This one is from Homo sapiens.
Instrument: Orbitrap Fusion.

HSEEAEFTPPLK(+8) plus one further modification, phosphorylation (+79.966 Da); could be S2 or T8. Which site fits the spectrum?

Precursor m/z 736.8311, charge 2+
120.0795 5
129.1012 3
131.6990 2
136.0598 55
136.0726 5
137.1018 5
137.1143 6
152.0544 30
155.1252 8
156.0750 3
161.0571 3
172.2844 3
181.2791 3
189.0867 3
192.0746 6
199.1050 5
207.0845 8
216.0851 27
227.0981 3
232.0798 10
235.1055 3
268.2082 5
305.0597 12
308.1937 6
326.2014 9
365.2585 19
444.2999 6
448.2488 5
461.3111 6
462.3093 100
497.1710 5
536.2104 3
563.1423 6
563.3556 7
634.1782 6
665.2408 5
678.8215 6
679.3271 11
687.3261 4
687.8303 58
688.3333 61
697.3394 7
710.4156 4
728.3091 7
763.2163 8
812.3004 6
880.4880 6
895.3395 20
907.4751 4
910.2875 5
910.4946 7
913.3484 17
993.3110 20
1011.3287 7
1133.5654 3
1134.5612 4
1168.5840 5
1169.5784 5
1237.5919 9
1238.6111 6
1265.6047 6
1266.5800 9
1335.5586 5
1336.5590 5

Ion(s) b2+ at 305.0597, b6+ at 763.2163 and y8+ at 910.4946: match for S2, no match for T8. The site is S2, that is, HS(ph)EEAEFTPPLK(+8).

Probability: 0.99
Matched peaks: 120.0795 Imm-F; 137.1143 y1-H2O+; 155.1252 y1+; 199.1050 int(TP); 207.0845 b2-H3PO4+; 268.2082 y2+; 305.0597 b2+; 308.1937 int(PPL); 365.2585 y3+; 444.2999 y4-H2O+; 462.3093 y4+; 497.1710 b8-H2O++; 536.2104 b5-H3PO4+; 563.1423 b4+; 563.3556 y5+; 634.1782 b5+; 665.2408 b6-H3PO4+; 687.8303 p-H3PO4++; 688.3333 p-H3PO4++ isotope; 710.4156 y6+; 728.3091 p-NH3++; 763.2163 b6+; 812.3004 b7-H3PO4+; 910.2875 b7+; 910.4946 y8+; 913.3484 b8-H3PO4+; 993.3110 b8-H2O+; 1011.3287 b8+; 1168.5840 y10+; 1169.5784 y10+ isotope; 1237.5919 y11-H3PO4+; 1238.6111 y11-H3PO4+ isotope; 1335.5586 y11+; 1336.5590 y11+ isotope